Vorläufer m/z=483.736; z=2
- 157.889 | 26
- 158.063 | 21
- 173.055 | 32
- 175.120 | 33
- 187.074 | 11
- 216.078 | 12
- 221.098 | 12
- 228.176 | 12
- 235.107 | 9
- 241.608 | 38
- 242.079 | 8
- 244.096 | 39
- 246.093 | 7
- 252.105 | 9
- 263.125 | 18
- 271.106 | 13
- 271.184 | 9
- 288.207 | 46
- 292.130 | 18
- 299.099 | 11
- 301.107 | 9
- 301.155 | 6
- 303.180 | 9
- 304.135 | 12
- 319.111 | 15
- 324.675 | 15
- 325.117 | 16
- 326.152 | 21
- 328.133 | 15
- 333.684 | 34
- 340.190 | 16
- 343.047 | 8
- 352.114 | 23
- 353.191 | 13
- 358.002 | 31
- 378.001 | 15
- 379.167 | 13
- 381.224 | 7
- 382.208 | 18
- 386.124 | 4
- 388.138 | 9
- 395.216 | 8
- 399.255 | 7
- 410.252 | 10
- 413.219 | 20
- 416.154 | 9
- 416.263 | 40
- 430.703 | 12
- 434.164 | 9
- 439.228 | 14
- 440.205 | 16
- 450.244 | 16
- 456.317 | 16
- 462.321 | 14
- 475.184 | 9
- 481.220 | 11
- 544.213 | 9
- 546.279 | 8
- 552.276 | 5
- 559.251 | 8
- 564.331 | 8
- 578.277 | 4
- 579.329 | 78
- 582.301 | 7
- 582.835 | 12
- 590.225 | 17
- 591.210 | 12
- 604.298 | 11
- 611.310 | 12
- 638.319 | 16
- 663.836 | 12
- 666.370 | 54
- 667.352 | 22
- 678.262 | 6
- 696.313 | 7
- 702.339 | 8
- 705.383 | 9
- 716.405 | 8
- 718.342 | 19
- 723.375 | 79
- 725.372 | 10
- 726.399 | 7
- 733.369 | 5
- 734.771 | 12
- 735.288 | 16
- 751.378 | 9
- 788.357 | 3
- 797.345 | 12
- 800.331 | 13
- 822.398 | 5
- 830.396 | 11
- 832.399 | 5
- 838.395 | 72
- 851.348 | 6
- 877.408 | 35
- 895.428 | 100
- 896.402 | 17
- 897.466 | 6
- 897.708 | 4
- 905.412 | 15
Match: AGDGSYQLR
Chance of being right: 0.99
Monoisotopic mass: 965.4567 Da
Cleavages seen: 8 of 8
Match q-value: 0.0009
Observed mass: 965.457 Da
Stretches of unproven order: none
Explained peaks: {"175.120": "y1 +R", "288.207": "y2 +L", "416.263": "y3 +Q", "579.329": "y4 +Y", "666.370": "y5 +S", "333.684": "y5++", "723.375": "y6 +G", "838.395": "y7 +D", "895.428": "y8 +G", "244.096": "b3 +AGD", "324.675": "y5-H2O++", "705.383": "y6-H2O", "353.191": "y6-H2O++", "877.408": "y8-H2O"}

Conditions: Peptides were produced with trypsin as the protease. The measurements were made on impact II.